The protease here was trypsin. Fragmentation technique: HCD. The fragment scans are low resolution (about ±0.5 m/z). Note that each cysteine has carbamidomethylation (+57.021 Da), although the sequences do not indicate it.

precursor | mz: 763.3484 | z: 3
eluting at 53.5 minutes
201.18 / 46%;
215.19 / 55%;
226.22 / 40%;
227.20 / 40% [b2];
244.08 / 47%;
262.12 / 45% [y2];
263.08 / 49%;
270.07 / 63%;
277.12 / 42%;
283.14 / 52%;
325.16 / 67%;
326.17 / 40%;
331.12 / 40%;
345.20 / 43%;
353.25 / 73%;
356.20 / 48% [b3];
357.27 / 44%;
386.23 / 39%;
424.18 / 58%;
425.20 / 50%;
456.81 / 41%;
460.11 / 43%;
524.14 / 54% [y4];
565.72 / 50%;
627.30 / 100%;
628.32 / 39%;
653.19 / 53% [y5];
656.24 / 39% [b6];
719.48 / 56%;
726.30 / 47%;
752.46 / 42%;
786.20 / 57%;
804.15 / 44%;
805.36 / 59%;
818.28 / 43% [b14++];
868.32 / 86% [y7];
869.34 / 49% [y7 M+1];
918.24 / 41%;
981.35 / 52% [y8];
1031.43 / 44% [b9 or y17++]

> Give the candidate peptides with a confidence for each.
IIENADIFDFELSQEDM[Oxidation]DK (99%)